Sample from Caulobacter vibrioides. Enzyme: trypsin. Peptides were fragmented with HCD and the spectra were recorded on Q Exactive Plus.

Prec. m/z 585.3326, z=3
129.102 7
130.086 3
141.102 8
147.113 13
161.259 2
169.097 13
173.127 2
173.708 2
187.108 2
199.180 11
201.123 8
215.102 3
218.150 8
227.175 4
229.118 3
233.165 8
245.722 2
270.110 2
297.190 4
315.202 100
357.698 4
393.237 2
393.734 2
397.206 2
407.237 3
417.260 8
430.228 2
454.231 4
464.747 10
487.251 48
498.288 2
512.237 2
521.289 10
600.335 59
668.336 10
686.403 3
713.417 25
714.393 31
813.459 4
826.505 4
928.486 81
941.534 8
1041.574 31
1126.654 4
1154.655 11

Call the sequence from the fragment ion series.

Precursor at m/z 585.3326 and 3+, hence neutral mass 1752.976 Da.

y ions read from the C-terminal end; the starting point is water plus a proton (19.018):
y1 147.113: +128.095 = K
y2 218.150: +71.037 = A
y3 315.202: +97.052 = P
y4 430.228: +115.026 = D
y5 487.251: +57.023 = G
y6 600.335: +113.084 = L/I
y7 713.417: +113.082 = L/I
y8 826.505: +113.088 = L/I
y9 941.534: +115.029 = D
Remainder from the last y ion to MH+: 812.45 = a stretch of undetermined residues

b fragments, read from the N-terminus, starting with one proton (1.007):
b? 417.260: +416.253 = a stretch of undetermined residues
b? 714.393: +297.133 = a stretch of undetermined residues
b? 813.459: +99.066 = V
b? 928.486: +115.027 = D
b? 1041.574: +113.088 = L/I
b? 1154.655: +113.081 = L/I

Combined: [416.253][297.133]VDLLLGDPAK. These steps give only the mass of each gap. L = Leu or Ile.

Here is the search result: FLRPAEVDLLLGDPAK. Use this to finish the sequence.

FLR weighs 416.254, for the gap of 416.253.
PAE weighs 297.132, for the gap of 297.133.
Whole peptide: calculated 1752.977 Da, measured 1752.976.

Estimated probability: 99%
Fragment annotation: 147.113 y1, 218.150 y2, 315.202 y3, 430.228 y4, 487.251 y5, 600.335 y6, 713.417 y7, 826.505 y8, 941.534 y9, 417.260 b3, 714.393 b6, 357.698 b6 2+, 813.459 b7, 407.237 b7 2+, 928.486 b8, 464.747 b8 2+, 1041.574 b9, 521.289 b9 2+, 1154.655 b10, 129.102 y1-H2O, 130.086 y1-NH3, 201.123 y2-NH3, 297.190 y3-H2O, 233.165 a2, 1126.654 a10, 141.102 internal-PA-CO, 169.097 internal-PA, 187.108 internal-VD-CO, 199.180 internal-LL-CO, 215.102 internal-VD, 227.175 internal-LL, 229.118 internal-EV, 270.110 internal-GDP, 397.206 internal-PAEV, 512.237 internal-PAEVD